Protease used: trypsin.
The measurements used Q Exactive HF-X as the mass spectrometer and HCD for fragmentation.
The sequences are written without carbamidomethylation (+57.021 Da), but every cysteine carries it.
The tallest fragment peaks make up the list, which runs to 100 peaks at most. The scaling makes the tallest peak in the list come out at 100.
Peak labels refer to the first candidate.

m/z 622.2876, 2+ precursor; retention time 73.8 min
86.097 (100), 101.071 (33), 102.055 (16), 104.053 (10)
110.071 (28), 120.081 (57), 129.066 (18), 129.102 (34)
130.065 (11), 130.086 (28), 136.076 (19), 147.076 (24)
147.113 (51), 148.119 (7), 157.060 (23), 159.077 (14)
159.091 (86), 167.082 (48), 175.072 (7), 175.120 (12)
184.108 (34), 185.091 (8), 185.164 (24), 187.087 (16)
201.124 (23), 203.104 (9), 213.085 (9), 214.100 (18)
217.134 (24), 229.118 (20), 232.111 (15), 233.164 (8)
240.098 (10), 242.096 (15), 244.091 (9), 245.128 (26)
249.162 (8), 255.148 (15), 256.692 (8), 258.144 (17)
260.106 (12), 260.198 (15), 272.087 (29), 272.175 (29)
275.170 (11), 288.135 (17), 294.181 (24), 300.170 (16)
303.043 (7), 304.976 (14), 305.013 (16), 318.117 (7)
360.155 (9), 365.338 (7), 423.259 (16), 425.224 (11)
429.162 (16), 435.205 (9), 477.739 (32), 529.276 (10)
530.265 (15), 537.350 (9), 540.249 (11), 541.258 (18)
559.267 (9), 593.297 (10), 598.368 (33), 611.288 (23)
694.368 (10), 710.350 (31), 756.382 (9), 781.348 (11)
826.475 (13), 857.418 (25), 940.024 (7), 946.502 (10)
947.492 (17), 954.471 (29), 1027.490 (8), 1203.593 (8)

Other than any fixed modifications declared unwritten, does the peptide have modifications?
No modifications to list.

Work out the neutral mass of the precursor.
1242.561 Da, which is the difference m/z − 1.00728 multiplied by 2.

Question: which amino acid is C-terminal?
Lysine (K)

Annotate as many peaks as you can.
y1 +K 147.113
y2 +F 294.181
y3 +M 425.224
y4 +D 540.249
y5 +A 611.288
y6 +V 710.350
y7 +F 857.418
y8 +P 954.471
y8++ 477.739
b2 +SS 175.072
y1-H2O 129.102
y1-NH3 130.086
b2-H2O 157.060
b3-H2O 272.087
a2 147.076
internal DPF 360.155
imm. M 104.053
imm. F 120.081

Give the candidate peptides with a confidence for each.
SSDPFVADMFK
Probability correct: 99%

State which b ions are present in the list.
b2.

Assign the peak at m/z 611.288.
The peak at m/z 611.288 comes from y5, that is, the last 5 residues (ADMFK), charge 1+.